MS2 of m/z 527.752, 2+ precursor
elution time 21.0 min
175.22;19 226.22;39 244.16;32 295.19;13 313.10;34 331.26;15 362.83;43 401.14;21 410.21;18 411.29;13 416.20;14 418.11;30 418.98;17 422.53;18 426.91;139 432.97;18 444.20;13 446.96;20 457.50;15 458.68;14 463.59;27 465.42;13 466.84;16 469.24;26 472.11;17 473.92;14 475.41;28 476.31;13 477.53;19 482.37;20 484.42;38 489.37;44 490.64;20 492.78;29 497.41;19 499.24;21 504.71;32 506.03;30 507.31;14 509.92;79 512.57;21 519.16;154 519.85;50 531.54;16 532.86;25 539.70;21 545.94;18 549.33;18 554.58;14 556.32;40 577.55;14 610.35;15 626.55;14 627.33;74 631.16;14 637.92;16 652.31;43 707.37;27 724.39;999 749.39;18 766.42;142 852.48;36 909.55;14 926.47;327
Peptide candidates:
- SDKPASMYR - 99%
Modifications: none; Formula: C44H71N13O15S; Intensity explained: 46%; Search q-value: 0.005
Identified fragments:
724.39: y6+
426.91: y7++
627.33: y5+
362.83: y6++
556.32: y4+
484.42: y8++
852.48: y7+
313.10: b3-H2O+
707.37: y6-NH3+
469.24: y3+
499.24: b5+

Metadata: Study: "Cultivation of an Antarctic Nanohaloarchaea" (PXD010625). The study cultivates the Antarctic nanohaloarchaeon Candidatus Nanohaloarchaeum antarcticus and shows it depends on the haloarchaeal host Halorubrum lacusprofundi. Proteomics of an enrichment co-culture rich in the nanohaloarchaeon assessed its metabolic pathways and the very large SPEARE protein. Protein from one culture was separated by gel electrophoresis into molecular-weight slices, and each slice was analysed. Sample details: run type: fraction series; organism: Candidatus Nanohaloarchaeum antarcticus with Halorubrum lacusprofundi (enrichment co-culture); material: cells (whole cell protein extract); extract: SDS-PAGE gel slice, in-gel trypsin digest; fraction: gel slice above 315 kDa. The protease here was trypsin. Run on Orbitrap Fusion Lumos. Expect fragment mass errors of up to 0.5 m/z.